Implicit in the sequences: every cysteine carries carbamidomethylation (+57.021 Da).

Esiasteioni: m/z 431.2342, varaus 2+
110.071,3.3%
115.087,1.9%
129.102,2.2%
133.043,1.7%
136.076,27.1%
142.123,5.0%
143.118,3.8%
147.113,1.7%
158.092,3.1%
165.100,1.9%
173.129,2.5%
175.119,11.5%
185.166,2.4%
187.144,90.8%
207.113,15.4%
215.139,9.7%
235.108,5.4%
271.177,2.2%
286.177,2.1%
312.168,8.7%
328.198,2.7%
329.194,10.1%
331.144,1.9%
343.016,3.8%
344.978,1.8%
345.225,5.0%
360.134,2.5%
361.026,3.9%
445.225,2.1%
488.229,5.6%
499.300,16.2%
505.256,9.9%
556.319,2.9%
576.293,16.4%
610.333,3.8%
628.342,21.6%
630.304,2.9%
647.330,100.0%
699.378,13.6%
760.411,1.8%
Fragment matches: 175.119: y1 +R; 345.225: y3 +GL; 505.256: y4 +C; 576.293: y5 +A; 647.330: y6 +A; 760.411: y7 +I; 215.139: b2 +TI; 286.177: b3 +A; 158.092: y1-NH3; 271.177: y2-NH3; 328.198: y3-NH3; 488.229: y4-NH3; 630.304: y6-NH3; 187.144: a2; 331.144: int. CGL; 360.134: int. AACG; 133.043: immonium C(cam)
Rank 1: TIAACGLR (confidence 0.99)
Modifications: only the fixed ones
Formula: C35H64N12O11S
Monoisotopic mass: 860.4538 Da
Intensity explained: 63%
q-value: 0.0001
Protein: Anti-sigma factor antagonist (Rv1904, O07728)
Position in protein: 116-123
Organism: Mycobacterium tuberculosis
Order not shown by the fragments: G6-L7
Likely co-fragmented peptide: YAEGLPGR, charge 2, m/z 431.72; its peaks: 235.108: b2; 329.194: y3; 499.300: y5; 628.342: y6; 699.378: y7

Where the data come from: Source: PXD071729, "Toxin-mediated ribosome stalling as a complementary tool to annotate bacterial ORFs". The biological material was derived from Mycobacterium tuberculosis H37Rv. Cleaved with trypsin. The mass spectrometer used for acquisition was Orbitrap Eclipse.